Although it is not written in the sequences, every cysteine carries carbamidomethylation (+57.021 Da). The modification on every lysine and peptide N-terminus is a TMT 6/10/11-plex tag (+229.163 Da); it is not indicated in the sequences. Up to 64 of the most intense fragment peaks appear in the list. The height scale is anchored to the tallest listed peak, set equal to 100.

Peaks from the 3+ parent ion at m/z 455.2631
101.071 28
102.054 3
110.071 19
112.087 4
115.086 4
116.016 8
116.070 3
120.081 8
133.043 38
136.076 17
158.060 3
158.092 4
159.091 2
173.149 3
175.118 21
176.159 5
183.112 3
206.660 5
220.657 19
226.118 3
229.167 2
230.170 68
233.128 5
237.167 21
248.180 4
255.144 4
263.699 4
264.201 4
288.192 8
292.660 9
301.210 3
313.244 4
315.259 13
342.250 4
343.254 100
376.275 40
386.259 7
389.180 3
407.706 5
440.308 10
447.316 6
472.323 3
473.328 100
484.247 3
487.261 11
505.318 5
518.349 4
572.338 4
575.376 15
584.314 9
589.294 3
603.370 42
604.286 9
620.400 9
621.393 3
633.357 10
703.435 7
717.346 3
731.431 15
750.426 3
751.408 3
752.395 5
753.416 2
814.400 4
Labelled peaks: y1+ +K (376.28); y2+ +P (473.33); y2++ (237.17); y3+ +C (633.36); b1+ +L (343.25); b2+ +P (440.31); b3+ +Y (603.37); b4+ +Q (731.43); a1+ (315.26); a3+ (575.38); a4+ (703.44); int. PYQ (389.18); Q immonium (101.07); C(cam) immonium (133.04); Y immonium (136.08); intact tag (230.17)
Putative IDs:
1. LPYQCPK (confident, 99%)
Chemical formula: C57[13C]8H104N12[15N]2O15S
Precursor mass error: -4.4 ppm
Bonds covered: 6 of 6
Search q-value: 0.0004
Protein: Complement factor I (CFI, A0A3Q1MIF4)
Organism: Bos taurus
Measured neutral mass: 1362.767 Da

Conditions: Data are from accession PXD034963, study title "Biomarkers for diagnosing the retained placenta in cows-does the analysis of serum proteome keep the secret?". The sample derives from Bos taurus. The study asked whether the serum proteome of dairy cows reveals biomarkers of retained placenta. Serum collected 12-24 h after calving from 9 cows with retained placenta and 6 with physiologic puerperium was compared by TMT-labelled LC-MS/MS, with each run holding five samples plus a pooled internal standard. The sample: material: serum; time: 12-24 h after calving; mixed groups: retained placenta and physiologic puerperium samples plus pooled internal standard. Proteolysis: trypsin. Spectrometer: Q Exactive.